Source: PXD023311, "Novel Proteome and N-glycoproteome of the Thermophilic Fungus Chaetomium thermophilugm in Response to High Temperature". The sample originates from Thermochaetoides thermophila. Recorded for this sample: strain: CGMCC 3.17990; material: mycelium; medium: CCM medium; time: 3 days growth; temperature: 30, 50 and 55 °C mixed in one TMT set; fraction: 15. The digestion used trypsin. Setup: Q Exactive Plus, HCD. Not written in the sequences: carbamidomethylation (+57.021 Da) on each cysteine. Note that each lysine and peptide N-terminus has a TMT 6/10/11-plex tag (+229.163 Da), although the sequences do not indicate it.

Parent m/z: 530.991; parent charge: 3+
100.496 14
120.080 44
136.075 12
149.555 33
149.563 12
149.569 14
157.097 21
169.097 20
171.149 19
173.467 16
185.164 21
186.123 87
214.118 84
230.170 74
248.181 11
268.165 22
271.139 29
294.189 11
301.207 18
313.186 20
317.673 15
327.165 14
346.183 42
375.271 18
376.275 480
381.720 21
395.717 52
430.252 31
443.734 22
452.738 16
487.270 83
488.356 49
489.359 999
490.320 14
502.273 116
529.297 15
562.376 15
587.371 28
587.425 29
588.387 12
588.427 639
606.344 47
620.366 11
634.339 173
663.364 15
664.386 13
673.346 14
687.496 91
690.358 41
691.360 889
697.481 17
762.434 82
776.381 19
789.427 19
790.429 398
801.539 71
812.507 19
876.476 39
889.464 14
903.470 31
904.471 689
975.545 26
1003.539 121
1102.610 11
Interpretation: AEGFGVNVVLK (0.99)
PTMs: only the fixed ones | Cleavages seen: 10 of 10 | Protein match: Glycine cleavage system P protein (CTHT_0010930, G0S0R1) | Taxon: Chaetomium thermophilum | Stretches of unproven order: none
Fragment annotation: 489.36 y2+ | 691.36 b5+ | 904.47 b7+ | 588.43 y3+ | 376.28 y1+ | 790.43 b6+ | 634.34 b4+ | 1003.54 b8+ | 687.50 y4+ | 186.12 VN-CO internal | 214.12 VN internal | 487.27 b3+ | 762.43 a6+ | 230.17 cleaved tag | 801.54 y5+ | 606.34 a4+ | 120.08 imm F | 876.48 a7+ | 430.25 b2+ | 271.14 GVN internal | 975.55 a8+ | 157.10 GV internal | 313.19 VNV internal | 301.21 b1+ | 663.36 a5+ | 673.35 b5-H2O+ | 1102.61 b9+